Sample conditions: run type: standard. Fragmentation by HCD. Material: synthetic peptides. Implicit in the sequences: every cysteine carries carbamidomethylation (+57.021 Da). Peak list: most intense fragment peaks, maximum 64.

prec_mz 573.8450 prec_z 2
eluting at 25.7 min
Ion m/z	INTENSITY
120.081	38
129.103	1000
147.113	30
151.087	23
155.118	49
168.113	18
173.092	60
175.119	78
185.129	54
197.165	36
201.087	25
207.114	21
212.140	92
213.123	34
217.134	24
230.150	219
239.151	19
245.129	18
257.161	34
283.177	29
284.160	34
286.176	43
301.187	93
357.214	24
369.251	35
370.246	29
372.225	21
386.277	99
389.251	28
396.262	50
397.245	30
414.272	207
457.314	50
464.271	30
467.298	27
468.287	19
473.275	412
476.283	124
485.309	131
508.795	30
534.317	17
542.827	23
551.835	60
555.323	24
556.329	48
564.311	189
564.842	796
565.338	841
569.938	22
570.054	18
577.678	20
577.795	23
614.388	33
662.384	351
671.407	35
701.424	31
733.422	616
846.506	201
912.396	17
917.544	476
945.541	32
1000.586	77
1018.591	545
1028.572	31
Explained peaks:
  175.12 y1+
  389.25 y3+
  476.28 y4+
  662.38 y6+
  733.42 y7+
  846.51 y8+
  917.54 y9+
  1018.59 y10+
  230.15 b2+
  301.19 b3+
  414.27 b4+
  485.31 b5+
  671.41 b7+
  372.23 y3-NH3+
  1000.59 y10-H2O+
  212.14 b2-H2O+
  213.12 b2-NH3+
  283.18 b3-H2O+
  284.16 b3-NH3+
  396.26 b4-H2O+
  397.25 b4-NH3+
  467.30 b5-H2O+
  468.29 b5-NH3+
  386.28 a4+
  457.31 a5+
  564.84 p-H2O++
  565.34 p-NH3++
  173.09 TA internal
  185.13 AI internal
  286.18 TAI internal
  357.21 TAIA internal
Likeliest peptide: KTAIASVSTLR
Probability: 99%
Monoisotopic mass: 1145.6768 Da
Error: -1.2 ppm
Bonds covered: 8 of 10
Stretches of unproven order: S6-V7, T9-L10